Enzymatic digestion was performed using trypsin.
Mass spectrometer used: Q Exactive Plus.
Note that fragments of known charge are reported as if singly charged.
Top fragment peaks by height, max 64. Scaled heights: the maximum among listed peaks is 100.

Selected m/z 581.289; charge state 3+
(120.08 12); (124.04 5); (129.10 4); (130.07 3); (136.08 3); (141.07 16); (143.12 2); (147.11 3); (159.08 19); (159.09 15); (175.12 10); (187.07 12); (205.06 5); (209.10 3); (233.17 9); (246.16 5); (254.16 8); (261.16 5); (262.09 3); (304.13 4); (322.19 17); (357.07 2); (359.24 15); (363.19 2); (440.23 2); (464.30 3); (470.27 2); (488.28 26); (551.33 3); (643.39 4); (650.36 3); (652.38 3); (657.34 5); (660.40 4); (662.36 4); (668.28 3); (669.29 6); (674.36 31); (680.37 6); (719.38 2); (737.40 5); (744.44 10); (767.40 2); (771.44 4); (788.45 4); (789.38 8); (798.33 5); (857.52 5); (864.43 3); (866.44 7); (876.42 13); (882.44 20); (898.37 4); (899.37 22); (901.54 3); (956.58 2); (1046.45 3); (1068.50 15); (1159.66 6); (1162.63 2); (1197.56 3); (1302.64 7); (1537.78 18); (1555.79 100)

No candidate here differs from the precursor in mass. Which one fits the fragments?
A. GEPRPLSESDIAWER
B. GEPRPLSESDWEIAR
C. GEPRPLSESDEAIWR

Selected: B, GEPRPLSESDWEIAR. The b and y ions that match come to 12 for A, 15 for B and 13 for C.

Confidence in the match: 0.99
Fragment matches: 175.12 y1 | 246.16 y2 | 359.24 y3 | 488.28 y4 | 674.36 y5 | 789.38 y6 | 876.42 y7 | 1302.64 y11 | 1555.79 y13 | 187.07 b2 | 440.23 b4 | 650.36 b6 | 737.40 b7 | 866.44 b8 | 1068.50 b10 | 470.27 y4-H2O | 657.34 y5-NH3 | 1537.78 y13-H2O | 719.38 b7-H2O | 159.08 a2 | 254.16 int PR | 464.30 int PRPL | 551.33 int PRPLS | 680.37 int PRPLSE | 159.09 imm W